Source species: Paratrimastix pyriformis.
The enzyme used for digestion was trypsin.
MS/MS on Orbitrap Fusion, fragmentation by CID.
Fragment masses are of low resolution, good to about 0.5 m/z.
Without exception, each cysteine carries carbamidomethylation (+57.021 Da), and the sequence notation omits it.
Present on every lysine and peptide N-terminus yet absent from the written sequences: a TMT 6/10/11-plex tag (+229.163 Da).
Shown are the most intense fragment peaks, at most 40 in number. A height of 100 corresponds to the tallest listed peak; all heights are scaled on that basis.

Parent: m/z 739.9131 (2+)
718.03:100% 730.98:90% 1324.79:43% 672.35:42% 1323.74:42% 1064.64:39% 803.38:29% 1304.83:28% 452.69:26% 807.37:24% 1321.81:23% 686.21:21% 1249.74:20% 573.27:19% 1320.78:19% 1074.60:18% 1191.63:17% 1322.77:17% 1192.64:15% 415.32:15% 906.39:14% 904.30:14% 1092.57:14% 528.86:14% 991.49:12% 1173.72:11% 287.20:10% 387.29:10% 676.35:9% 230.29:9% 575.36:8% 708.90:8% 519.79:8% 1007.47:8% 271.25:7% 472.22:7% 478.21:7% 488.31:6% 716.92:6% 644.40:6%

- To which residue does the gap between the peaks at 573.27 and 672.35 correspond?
  With a residue mass of 99.07, valine (V) matches the gap of 99.08.

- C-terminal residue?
  Arginine, i.e. R.

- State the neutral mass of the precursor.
  From (m/z − 1.00728) × 2 we get 1477.812 Da.

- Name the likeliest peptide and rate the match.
  GQGTVMTSTVLR
Reliability: very high

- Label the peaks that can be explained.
  271.25 y2-NH3, 287.20 b1, 387.29 y3, 415.32 b2, 472.22 b3, 488.31 y4, 573.27 b4, 575.36 y5, 644.40 a5, 672.35 b5, 676.35 y6, 730.98 precursor-H2O++, 803.38 b6, 807.37 y7, 906.39 y8, 991.49 b8, 1007.47 y9, 1064.64 y10, 1074.60 b9-H2O, 1092.57 b9, 1191.63 b10, 1192.64 y11, 1304.83 b11